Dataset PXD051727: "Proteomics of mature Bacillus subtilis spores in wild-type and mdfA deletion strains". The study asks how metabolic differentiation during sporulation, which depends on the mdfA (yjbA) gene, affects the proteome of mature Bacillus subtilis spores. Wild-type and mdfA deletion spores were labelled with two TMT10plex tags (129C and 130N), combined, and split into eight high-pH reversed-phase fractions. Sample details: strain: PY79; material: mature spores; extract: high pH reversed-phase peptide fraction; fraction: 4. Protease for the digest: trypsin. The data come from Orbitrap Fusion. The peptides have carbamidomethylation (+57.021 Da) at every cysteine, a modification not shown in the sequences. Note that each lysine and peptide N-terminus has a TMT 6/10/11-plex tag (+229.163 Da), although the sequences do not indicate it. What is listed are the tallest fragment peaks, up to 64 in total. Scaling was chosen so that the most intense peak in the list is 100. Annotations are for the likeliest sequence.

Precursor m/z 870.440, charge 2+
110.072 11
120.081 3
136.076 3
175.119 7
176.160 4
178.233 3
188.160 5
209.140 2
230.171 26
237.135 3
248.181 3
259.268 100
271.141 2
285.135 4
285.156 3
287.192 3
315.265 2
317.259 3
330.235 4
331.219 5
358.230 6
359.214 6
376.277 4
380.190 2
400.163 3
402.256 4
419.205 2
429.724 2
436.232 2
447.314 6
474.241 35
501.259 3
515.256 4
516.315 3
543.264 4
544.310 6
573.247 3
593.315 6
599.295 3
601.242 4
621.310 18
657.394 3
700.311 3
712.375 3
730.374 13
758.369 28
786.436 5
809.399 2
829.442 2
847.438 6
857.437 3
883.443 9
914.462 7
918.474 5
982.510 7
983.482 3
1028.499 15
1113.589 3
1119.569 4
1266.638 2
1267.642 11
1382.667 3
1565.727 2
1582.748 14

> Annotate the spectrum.
- 110.072: H immonium
- 120.081: F immonium
- 136.076: Y immonium
- 175.119: y1
- 230.171: cleaved tag
- 271.141: internal VGN
- 285.156: internal GNL
- 331.219: a1
- 359.214: b1
- 400.163: internal DFH
- 419.205: y3-NH3
- 436.232: y3
- 474.241: b2
- 593.315: a3
- 599.295: y4
- 621.310: b3
- 712.375: y5
- 730.374: a4
- 758.369: b4
- 809.399: y6-NH3
- 829.442: a5
- 857.437: b5
- 883.443: y7
- 914.462: b6
- 982.510: y8
- 1028.499: b7
- 1119.569: y9
- 1266.638: y10

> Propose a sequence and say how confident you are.
#1 EDFHVGNLYFNR [0.99]

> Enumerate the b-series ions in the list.
b1, b2, b3, b4, b5, b6 and b7.